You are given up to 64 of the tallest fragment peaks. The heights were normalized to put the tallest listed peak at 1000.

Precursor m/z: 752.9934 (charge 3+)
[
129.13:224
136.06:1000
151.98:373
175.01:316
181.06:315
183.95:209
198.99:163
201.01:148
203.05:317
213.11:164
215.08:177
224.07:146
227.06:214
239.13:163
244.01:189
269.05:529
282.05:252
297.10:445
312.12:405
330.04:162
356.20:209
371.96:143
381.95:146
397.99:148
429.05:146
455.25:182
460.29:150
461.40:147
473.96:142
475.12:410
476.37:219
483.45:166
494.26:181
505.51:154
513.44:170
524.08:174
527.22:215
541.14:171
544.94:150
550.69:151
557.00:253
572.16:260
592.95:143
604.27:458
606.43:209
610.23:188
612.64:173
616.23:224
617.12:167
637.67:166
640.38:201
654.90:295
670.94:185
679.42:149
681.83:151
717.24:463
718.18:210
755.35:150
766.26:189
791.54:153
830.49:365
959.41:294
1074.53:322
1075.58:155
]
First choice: NS[+79.9663]ITEISDNEDELLEYHR
Reliability: fairly confident, 90%
Runners-up: NSITEIS[+79.9663]DNEDELLEYHR (doubtful, 5%)
Localization is not certain.
PTMs: phosphorylation on S2; Organism: Mus musculus; Residues whose order the peaks leave open: N1-S2, I3-E10
Peak assignments for the leading candidate:
* 136.06 = Y immonium
* 717.24 = y5
* 604.27 = y4
* 297.10 = b3-H3PO4
* 475.12 = y3
* 312.12 = y2
* 830.49 = y6
* 1074.53 = y8
* 175.01 = y1
* 959.41 = y7
* 282.05 = b2
* 527.22 = b5-H3PO4
* 718.18 = y5 isotope
* 183.95 = b2-H3PO4
* 1075.58 = y8 isotope

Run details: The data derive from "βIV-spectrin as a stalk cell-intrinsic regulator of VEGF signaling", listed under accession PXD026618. Material from Mus musculus was analysed. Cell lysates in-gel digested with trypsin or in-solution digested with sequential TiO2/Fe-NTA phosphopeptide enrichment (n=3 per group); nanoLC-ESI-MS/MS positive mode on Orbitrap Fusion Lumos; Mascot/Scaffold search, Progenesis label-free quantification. Sample details: material: endothelial cells; extract: phosphopeptide enrichment, TiO2. Data acquired on Orbitrap Fusion Lumos. Expect fragment mass errors of up to 0.5 m/z.